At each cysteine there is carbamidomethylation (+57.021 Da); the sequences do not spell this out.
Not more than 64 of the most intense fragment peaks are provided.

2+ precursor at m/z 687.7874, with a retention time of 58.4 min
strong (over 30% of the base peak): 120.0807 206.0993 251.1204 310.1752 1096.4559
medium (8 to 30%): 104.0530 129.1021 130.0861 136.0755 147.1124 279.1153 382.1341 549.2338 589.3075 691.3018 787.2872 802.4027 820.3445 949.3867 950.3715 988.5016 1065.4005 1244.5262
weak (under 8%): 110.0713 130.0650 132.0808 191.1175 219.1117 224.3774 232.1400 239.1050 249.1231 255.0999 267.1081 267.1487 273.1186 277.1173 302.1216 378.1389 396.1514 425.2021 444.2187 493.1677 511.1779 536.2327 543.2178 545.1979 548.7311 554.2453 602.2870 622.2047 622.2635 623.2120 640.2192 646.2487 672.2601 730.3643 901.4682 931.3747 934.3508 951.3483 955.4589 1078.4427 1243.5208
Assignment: MFFEEHEDYK
Match probability: 99%
Modifications: none
Elemental formula: C63H83N13O20S
Precursor error: +0.3 ppm
Matched intensity: 71%
Cleavages seen: 9 of 9
Precursor neutral mass: 1373.560 Da
Order not fixed by the main ion series: none
Fragment ions: 147.1124 is y1 +K | 310.1752 is y2 +Y | 425.2021 is y3 +D | 554.2453 is y4 +E | 691.3018 is y5 +H | 820.3445 is y6 +E | 949.3867 is y7 +E | 1096.4559 is y8 +F | 548.7311 is y8^2+ | 1243.5208 is y9 +F | 622.2635 is y9^2+ | 279.1153 is b2 +MF | 950.3715 is b7 | 1065.4005 is b8 +D | 129.1021 is y1-H2O | 130.0861 is y1-NH3 | 536.2327 is y4-H2O | 931.3747 is y7-H2O | 1078.4427 is y8-H2O | 251.1204 is a2 | 249.1231 is internal FE-CO | 267.1081 is internal EH | 277.1173 is internal FE | 378.1389 is internal EEH-H2O | 382.1341 is internal HED | 396.1514 is internal EEH | 511.1779 is internal EHED | 543.2178 is internal FEEH | 545.1979 is internal HEDY | 104.0530 is immonium M | 110.0713 is immonium H | 120.0807 is immonium F | 136.0755 is immonium Y | 549.2338 is y8^2+ 13C

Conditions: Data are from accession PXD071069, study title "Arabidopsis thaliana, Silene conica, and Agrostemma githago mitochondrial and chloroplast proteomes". Sample conditions: organism: Arabidopsis thaliana; strain: Col-0; material: purified chloroplasts from rosette leaves; time: about 9 weeks after sowing; medium: potting mix, short day (10 h light); extract: PreOmics iST lysis, S-trap tryptic digest. The proteins had been digested by trypsin. The instrument was Q Exactive HF, and the fragmentation method was HCD.